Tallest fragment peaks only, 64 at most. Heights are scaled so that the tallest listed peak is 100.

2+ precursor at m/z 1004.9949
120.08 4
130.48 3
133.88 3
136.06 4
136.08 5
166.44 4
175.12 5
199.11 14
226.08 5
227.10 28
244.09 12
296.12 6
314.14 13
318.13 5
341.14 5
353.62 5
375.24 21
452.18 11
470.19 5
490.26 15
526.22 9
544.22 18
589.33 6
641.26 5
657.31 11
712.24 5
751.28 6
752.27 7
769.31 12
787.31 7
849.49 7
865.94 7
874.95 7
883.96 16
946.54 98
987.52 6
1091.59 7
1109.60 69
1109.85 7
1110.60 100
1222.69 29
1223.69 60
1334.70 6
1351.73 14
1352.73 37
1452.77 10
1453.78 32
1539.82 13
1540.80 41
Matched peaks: 120.08 is imm. F, 136.08 is imm. Y, 175.12 is y1, 199.11 is PE-28 internal, 226.08 is b2-18, 227.10 is PE internal, 244.09 is b2, 296.12 is PES-18 internal, 314.14 is PES internal, 318.13 is EST internal, 341.14 is b3, 375.24 is y3, 452.18 is b4-18, 470.19 is b4, 490.26 is y4, 544.22 is PESTE internal, 589.33 is y5, 657.31 is PESTEI internal, 769.31 is b7-18, 787.31 is b7, 849.49 is y7, 874.95 is y15-17(2+), 946.54 is y8, 1091.59 is y9-18, 1109.60 is y9, 1222.69 is y10, 1334.70 is y11-17, 1351.73 is y11, 1452.77 is y12, 1539.82 is y13
Sequences that fit:
#1 ENPESTEIYPFLVDLSR, 99%
Modifications: none
Chemical formula: C90H137N21O31
Share of listed intensity explained: 57%
Source protein: Thioredoxin-like protein cdsp32 (KIW84_060030, A0A9D5A4L7)
Protein positions: 99-115
Protein's organism: Pisum sativum
Precursor neutral mass: 2007.975 Da
Order not fixed by the main ion series: E1-N2, F11-L12, L15-S16

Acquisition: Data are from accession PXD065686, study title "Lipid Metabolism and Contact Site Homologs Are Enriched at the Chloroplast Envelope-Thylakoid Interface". Organism of origin: Lathyrus oleraceus. Sample conditions: material: chloroplast membrane fraction; extract: sucrose gradient membrane fraction, in-gel tryptic digest. Digestion was done with trypsin. Acquisition instrument: Orbitrap Eclipse.